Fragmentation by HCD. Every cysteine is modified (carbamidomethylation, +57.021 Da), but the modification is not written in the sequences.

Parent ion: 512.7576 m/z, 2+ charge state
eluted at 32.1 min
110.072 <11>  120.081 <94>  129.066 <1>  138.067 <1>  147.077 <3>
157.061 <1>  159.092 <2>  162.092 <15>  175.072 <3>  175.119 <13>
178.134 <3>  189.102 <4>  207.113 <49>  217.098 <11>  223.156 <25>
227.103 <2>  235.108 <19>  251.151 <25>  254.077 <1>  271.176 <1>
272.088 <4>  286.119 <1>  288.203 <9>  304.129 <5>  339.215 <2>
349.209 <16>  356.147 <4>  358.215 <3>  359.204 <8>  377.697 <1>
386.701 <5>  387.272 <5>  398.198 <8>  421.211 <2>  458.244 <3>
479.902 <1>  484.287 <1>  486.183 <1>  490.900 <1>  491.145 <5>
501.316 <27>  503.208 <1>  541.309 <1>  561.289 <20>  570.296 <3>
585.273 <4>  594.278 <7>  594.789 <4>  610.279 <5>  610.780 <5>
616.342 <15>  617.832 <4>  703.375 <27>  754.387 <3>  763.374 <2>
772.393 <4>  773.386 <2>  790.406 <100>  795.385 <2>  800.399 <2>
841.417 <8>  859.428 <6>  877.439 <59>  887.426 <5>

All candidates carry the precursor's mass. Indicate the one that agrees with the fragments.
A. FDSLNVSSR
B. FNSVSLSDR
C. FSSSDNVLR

Final answer: C, FSSSDNVLR. Matched fragment ions of the b and y series: 3 for A, 2 for B and 9 for C.

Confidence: secure, 99%
Assignments: 120.08 imm F; 147.08 int. SS-CO; 157.06 int. SS-H2O; 175.07 int. SS; 175.12 y1+; 207.11 a2+; 217.10 b2-H2O+; 235.11 b2+; 271.18 y2-NH3+; 288.20 y2+; 304.13 b3-H2O+; 386.70 y7-H2O++; 387.27 y3+; 484.29 y4-NH3+; 501.32 y4+; 616.34 y5+; 703.38 y6+; 772.39 y7-H2O+; 773.39 y7-NH3+; 790.41 y7+; 859.43 y8-H2O+; 877.44 y8+